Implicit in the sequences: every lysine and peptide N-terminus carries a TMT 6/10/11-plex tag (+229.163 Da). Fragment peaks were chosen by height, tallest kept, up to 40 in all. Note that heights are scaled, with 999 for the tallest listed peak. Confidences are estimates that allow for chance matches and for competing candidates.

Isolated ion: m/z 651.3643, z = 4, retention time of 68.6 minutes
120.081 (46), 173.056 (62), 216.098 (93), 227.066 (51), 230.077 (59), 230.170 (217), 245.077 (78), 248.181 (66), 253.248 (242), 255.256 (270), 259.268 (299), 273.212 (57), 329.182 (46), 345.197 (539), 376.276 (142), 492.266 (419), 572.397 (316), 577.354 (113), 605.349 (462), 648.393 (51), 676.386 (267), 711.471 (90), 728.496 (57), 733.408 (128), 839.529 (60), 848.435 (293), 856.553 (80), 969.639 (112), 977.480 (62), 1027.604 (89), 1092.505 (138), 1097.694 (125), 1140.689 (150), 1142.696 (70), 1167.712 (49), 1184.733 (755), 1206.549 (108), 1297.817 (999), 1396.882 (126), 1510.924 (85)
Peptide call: N(+0.98)FLAGDEDNVISQIQRPVK (confident, 99%)
PTMs: deamidation on N1
Matched intensity: 83%
Bonds covered: 17 of 18
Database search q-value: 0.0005
Measured neutral mass: 2601.428 Da
Labelled peaks: 120.081 (imm(F)), 173.056 (int(GD)), 216.098 (int(SQ)), 227.066 (int(DE-H2O)), 230.077 (int(DN)), 230.170 (whole tag), 245.077 (int(DE)), 329.182 (int(ISQ)), 345.197 (b(1)), 376.276 (y(1)), 492.266 (b(2)), 572.397 (y(3)), 577.354 (a(3)), 605.349 (b(3)), 648.393 (a(4)), 676.386 (b(4)), 711.471 (y(4)-NH3), 728.496 (y(4)), 733.408 (b(5)), 839.529 (y(5)-NH3), 848.435 (b(6)), 856.553 (y(5)), 969.639 (y(6)), 977.480 (b(7)), 1092.505 (b(8)), 1097.694 (y(7)), 1167.712 (y(8)-NH3), 1184.733 (y(8)), 1206.549 (b(9)), 1297.817 (y(9)), 1396.882 (y(10)), 1510.924 (y(11))

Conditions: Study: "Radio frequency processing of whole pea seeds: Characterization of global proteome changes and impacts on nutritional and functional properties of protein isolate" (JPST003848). Taxon: Lathyrus oleraceus subsp. oleraceus. Sample details: material: seed protein isolate. Proteolysis: trypsin. Data acquired on Q Exactive.